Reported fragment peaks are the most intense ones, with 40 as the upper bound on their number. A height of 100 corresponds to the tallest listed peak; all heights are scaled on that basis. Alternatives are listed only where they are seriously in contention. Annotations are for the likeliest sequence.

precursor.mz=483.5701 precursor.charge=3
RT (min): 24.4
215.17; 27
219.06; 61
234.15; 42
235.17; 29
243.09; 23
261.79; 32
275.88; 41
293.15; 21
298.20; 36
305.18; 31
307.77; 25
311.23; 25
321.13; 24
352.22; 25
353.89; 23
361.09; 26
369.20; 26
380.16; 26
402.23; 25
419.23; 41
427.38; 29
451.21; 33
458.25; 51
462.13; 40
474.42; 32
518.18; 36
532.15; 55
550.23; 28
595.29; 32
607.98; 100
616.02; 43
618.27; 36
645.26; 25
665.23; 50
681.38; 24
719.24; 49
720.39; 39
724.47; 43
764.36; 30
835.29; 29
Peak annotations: y2 +SK = 234.15; y3 +A = 305.18; y4 +N = 419.23; y5 +V = 518.18; y6 +F = 665.23; y7 +V = 764.36; y8 +A = 835.29; y12^2+ = 607.98; y13^2+ +M[Oxidation] = 681.38; b6^2+ = 307.77; y4-NH3 or b4-H2O = 402.23
Peptide: SM[Oxidation]GQGHAVFVNASK 0.99
Mods: oxidation on M2; Precursor mass error: +0.5 ppm; Cleavages seen: 9 of 13; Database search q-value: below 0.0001; Protein: High-affinity zinc uptake system protein ZnuA (znuA, O34966); Residues: 106-119; Protein's organism: Bacillus subtilis; Order not shown by the fragments: G3-H6, S13-K14

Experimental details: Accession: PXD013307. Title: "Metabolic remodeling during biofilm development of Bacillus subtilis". The analysed material came from Bacillus subtilis subsp. subtilis NCIB 3610 = ATCC 6051 = DSM 10. Recorded for this sample: strain: NCIB 3610; material: pellicle biofilm cells; time: 32 h. The protein sample was treated with trypsin for digestion. Fragmented using HCD. Expect fragment mass errors of up to 0.5 m/z.